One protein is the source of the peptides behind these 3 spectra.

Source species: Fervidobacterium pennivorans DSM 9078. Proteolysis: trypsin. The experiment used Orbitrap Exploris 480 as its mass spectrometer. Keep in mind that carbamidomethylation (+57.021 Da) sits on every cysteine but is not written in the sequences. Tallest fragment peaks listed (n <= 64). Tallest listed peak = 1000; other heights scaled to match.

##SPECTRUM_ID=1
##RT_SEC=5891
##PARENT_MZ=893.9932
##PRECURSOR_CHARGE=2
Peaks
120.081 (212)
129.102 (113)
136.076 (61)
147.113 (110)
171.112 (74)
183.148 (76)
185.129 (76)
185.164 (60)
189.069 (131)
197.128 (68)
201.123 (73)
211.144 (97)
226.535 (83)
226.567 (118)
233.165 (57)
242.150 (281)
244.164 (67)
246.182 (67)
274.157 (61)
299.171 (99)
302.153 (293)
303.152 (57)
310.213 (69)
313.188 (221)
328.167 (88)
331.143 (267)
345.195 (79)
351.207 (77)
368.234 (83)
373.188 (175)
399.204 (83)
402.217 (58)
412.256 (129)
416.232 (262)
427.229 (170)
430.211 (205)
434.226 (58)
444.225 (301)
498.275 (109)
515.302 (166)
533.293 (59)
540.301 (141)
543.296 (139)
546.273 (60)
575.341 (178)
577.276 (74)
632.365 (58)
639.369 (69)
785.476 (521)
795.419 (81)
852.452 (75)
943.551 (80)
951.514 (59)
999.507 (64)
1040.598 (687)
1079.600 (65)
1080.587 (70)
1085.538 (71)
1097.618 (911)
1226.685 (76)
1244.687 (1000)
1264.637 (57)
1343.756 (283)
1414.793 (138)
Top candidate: MGIAAVFGPGTPISEIVK
How sure: firm, 99%
Other contenders: none close
Fragment matches: imm. F at 120.08, y1-H2O at 129.10, y1 at 147.11, int(GI) at 171.11, int(PI-CO) at 183.15, int(IA) at 185.13, b2 at 189.07, int(IS) at 201.12, int(PI) at 211.14, int(GIA) at 242.15, y2 at 246.18, a3 at 274.16, b3 at 302.15, int(GIAA) at 313.19, a4 at 345.20, b4 at 373.19, a5 at 416.23, b5 at 444.23, a6 at 515.30, int(PISEI) at 540.30, b6 at 543.30, y5 at 575.34, int(PISEIV) at 639.37, y7 at 785.48, y9 at 943.55, y10 at 1040.60, y11-H2O at 1079.60, y11-NH3 at 1080.59, y11 at 1097.62, y12-H2O at 1226.69, y12 at 1244.69, y13 at 1343.76, y14 at 1414.79
Likely co-fragmented peptide: LDAALQGPLPTQGGVEEFQVVVTDAK, 3+, precursor 894.80. Ions: y4 at 434.23, y5 at 533.29, y6 at 632.37, y11 at 1264.64

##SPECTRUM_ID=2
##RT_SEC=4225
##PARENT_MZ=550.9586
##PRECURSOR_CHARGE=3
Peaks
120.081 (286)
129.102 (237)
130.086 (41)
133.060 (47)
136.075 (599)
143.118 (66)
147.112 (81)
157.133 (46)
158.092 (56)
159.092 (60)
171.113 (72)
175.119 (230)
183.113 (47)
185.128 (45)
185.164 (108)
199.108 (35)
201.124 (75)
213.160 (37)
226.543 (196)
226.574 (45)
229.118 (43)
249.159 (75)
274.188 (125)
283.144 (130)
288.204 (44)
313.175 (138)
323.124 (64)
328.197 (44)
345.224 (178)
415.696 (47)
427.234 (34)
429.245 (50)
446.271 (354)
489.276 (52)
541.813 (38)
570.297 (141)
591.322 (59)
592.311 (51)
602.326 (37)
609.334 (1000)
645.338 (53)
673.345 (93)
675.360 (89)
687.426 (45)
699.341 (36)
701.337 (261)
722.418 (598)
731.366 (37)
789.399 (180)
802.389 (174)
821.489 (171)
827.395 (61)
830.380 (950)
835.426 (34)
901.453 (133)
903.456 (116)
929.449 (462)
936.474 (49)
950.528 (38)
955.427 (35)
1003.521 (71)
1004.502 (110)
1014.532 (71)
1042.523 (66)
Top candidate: GLRDAGMEVIYTGLR
How sure: firm, 99%
Other contenders: none close
Fragment matches: imm. Y at 136.08, a2 at 143.12, y1-NH3 at 158.09, b2 at 171.11, y1 at 175.12, int(VI-CO) at 185.16, int(EV-CO) at 201.12, int(VI) at 213.16, int(EV) at 229.12, y2 at 288.20, y3-NH3 at 328.20, y3 at 345.22, b8++ at 415.70, y4-NH3 at 429.25, y4 at 446.27, b6 at 570.30, y5-H2O at 591.32, y5-NH3 at 592.31, y5 at 609.33, a7 at 673.35, b7 at 701.34, y6 at 722.42, a8 at 802.39, y7 at 821.49, b8 at 830.38, a9 at 901.45, b9 at 929.45, y8 at 950.53, a10 at 1014.53, b10 at 1042.52

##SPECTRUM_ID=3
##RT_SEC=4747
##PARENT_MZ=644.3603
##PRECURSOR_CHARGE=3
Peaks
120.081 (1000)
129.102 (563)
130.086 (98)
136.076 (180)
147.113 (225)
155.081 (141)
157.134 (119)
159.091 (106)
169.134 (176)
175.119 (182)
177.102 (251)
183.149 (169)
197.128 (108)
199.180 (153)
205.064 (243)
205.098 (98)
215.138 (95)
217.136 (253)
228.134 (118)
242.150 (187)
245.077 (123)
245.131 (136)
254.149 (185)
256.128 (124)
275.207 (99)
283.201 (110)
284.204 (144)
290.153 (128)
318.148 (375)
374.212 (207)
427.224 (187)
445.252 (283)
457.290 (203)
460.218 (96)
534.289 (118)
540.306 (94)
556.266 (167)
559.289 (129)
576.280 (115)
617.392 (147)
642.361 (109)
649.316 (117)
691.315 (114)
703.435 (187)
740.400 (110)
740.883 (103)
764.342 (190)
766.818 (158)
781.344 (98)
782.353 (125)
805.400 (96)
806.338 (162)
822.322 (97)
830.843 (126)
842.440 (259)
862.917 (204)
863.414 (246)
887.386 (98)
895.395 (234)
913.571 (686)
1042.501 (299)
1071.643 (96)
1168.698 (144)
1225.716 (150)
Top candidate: M(ox)GIAAVFGPGTPISEIVKK
How sure: firm, 99%
Other contenders: none close
Fragment matches: imm. F at 120.08, y1-H2O at 129.10, y1-NH3 at 130.09, y1 at 147.11, b2 at 205.06, int(GIA) at 242.15, b3-CH4SO at 254.15, int(PGT) at 256.13, y2 at 275.21, a3 at 290.15, b3 at 318.15, y8++ at 457.29, b5 at 460.22, int(PISEI) at 540.31, b6 at 559.29, b7-CH4SO at 642.36, y6 at 703.44, y8 at 913.57, y10 at 1071.64, y11 at 1168.70, y12 at 1225.72

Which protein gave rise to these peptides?
Methylmalonyl-CoA mutase family protein (Ferpe_1615, H9UDT1).

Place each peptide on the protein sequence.
GLRDAGMEVIYTGLR (27-41), MGIAAVFGPGTPISEIVK (105-122), MGIAAVFGPGTPISEIVKK (105-123).

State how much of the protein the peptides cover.
34 of 133 residues; coverage 26%.